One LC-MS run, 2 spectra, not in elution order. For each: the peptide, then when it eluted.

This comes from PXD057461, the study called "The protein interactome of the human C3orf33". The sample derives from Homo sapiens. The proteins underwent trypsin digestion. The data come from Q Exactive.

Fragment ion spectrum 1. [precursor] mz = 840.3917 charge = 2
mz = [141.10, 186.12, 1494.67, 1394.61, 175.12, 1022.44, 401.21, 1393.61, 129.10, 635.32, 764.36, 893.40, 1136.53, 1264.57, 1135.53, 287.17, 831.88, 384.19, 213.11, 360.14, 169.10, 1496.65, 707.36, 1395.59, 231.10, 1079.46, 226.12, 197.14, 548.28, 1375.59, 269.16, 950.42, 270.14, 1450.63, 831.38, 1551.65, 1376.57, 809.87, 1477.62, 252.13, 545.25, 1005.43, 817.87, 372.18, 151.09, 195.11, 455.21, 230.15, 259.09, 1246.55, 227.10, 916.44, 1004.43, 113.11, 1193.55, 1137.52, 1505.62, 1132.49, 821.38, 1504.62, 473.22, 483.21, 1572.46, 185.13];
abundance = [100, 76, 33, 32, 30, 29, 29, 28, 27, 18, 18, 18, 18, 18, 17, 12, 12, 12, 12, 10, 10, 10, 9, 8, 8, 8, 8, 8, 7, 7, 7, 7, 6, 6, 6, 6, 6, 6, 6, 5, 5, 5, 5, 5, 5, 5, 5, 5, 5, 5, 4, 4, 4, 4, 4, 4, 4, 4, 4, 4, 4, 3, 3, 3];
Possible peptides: {"[Carbamidomethyl]-KTEELEEESFPER": 0.85}
Peak annotations: {"y1": 175.12, "b1": 186.12, "PE internal": 227.10, "TE internal": 231.10, "EE internal": 259.09, "b2-H2O": 269.16, "b2-NH3": 270.14, "b2": 287.17, "TEE internal": 360.14, "y3-NH3": 384.19, "y3": 401.21, "TEEL internal": 473.22, "b4": 545.25, "y4": 548.28, "y5": 635.32, "y6": 764.36, "p-H2O²⁺": 831.38, "p-NH3²⁺": 831.88, "y7": 893.40, "y8-H2O": 1004.43, "y8-H2O iso1": 1005.43, "y8": 1022.44, "y9": 1135.53, "y9 iso1": 1136.53, "y10-H2O": 1246.55, "y10": 1264.57, "y11-H2O": 1375.59, "y11-NH3": 1376.57, "y11": 1393.61, "y11 iso1": 1394.61, "y12-NH3": 1477.62, "y12": 1494.67}
tR = 25.5 min

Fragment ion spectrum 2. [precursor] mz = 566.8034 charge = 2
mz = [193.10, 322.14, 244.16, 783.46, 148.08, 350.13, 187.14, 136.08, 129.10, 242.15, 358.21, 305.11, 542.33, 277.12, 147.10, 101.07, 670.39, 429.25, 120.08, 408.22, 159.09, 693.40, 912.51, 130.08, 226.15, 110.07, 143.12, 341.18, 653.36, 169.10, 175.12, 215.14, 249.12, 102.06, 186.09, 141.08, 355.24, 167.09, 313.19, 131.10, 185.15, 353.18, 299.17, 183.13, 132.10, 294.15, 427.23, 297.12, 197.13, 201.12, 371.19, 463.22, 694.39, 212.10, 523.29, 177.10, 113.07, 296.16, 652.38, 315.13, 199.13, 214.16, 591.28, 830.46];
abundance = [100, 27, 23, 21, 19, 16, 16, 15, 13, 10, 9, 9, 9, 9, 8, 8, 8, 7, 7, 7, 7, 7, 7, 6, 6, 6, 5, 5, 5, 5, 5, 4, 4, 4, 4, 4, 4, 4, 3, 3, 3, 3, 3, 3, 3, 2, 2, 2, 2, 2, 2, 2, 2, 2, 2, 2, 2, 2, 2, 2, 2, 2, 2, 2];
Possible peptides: {"[Carbamidomethyl]-YELQLANPK": 0.85}
Peak annotations: {"imm Q": 101.07, "imm E": 102.06, "imm Y": 136.08, "a1": 193.10, "NP internal": 212.10, "LQ-CO internal": 214.16, "LQ internal": 242.15, "y2": 244.16, "LAN internal": 299.17, "QLA internal": 313.19, "a2": 322.14, "y3-NH3": 341.18, "b2": 350.13, "ELQ-H2O internal": 353.18, "LQL internal": 355.24, "y3": 358.21, "ELQ internal": 371.19, "QLAN internal": 427.23, "y4": 429.25, "b3": 463.22, "y5": 542.33, "b4": 591.28, "y6-NH3": 653.36, "y6": 670.39, "y8": 912.51}
tR = 32.7 min